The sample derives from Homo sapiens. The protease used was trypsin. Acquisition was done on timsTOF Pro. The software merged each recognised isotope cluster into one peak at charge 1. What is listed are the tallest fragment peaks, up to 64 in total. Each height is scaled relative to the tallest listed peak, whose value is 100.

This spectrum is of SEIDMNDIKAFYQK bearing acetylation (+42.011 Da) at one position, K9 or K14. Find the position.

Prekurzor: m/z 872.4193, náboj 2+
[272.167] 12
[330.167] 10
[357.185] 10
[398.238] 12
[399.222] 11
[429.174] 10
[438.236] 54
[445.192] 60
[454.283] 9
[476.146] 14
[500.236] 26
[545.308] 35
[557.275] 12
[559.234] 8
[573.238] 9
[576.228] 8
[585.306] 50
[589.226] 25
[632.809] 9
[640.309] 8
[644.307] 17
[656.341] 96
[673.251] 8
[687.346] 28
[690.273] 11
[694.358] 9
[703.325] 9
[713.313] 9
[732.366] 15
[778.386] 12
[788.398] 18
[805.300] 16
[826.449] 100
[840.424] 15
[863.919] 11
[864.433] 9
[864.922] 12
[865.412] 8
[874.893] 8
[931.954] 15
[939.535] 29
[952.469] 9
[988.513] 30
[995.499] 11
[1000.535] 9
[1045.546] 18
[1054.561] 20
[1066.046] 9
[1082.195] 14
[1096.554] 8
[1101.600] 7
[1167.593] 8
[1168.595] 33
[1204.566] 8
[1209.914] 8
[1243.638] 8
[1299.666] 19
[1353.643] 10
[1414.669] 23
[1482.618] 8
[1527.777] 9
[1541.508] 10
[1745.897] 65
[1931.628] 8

The location is K9: SEIDMNDIK(ac)AFYQK. There is a fit between y(3) at 438.236, y(4) at 585.306 and y(5) at 656.341 and K9, and none between y(3) at 438.236, y(4) at 585.306 and y(5) at 656.341 and K14.

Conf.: 0.90
Fragment annotation: 438.236 y(3) | 585.306 y(4) | 656.341 y(5) | 826.449 y(6) | 939.535 y(7) | 1054.561 y(8) | 1168.595 y(9) | 1299.666 y(10) | 1414.669 y(11) | 1527.777 y(12) | 330.167 b(3) | 445.192 b(4) | 576.228 b(5) | 690.273 b(6) | 805.300 b(7) | 673.251 b(6)-NH3 | 863.919 precursor-NH3++ | 399.222 DIK(ac) internal | 476.146 DMND internal